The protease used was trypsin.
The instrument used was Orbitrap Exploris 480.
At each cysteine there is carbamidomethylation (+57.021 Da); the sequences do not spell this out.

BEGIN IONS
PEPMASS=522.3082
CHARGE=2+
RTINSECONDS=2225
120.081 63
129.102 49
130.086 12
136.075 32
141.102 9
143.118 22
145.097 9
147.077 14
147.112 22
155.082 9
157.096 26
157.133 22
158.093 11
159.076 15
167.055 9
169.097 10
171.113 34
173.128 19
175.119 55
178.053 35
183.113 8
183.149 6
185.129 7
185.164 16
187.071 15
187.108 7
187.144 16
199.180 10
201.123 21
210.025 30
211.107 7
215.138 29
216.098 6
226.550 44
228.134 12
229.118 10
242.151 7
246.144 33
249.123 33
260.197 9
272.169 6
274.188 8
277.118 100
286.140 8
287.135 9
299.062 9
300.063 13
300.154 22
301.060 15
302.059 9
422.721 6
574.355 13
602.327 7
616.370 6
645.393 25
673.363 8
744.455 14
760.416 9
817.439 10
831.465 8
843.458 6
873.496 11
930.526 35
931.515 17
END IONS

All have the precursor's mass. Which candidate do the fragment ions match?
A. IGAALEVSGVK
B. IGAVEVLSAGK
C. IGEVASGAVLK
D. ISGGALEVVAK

Pick C, IGEVASGAVLK.

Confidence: almost certain, 99%
Annotation:
- 129.102: y1-H2O
- 130.086: y1-NH3
- 143.118: a2
- 147.112: y1
- 171.113: b2
- 260.197: y2
- 300.154: b3
- 574.355: y6
- 645.393: y7
- 744.455: y8
- 873.496: y9
- 930.526: y10